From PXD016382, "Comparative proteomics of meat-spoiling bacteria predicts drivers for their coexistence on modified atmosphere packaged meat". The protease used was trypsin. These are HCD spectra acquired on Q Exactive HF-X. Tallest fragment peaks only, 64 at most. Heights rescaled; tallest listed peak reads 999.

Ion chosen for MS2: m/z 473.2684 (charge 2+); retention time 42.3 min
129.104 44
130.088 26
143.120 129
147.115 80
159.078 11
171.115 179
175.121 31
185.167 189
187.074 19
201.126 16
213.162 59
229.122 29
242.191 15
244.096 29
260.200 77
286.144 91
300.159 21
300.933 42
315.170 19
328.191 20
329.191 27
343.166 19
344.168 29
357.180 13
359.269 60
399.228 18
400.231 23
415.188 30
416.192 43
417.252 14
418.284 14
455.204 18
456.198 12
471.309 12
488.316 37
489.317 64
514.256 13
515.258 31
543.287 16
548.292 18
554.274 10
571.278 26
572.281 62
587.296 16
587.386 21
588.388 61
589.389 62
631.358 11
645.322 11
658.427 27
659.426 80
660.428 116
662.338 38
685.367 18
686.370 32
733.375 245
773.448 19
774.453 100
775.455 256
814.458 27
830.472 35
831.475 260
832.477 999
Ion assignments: 175.121 = y1; 417.252 = y3; 548.292 = y4; 662.338 = y5; 733.375 = y6; 213.162 = b2; 185.167 = a2
Call: LVANMLER (high, 90%)
Mods: none
Theoretical neutral mass: 944.5113 Da
Matched intensity: 14%
Looks chimeric with: IGDAVEVLK (2+), giving 147.115 = y1; 171.115 = b2; 260.200 = y2; 286.144 = b3; 357.180 = b4; 359.269 = y3; 488.316 = y4; 587.386 = y5; 658.427 = y6; 773.448 = y7; 830.472 = y8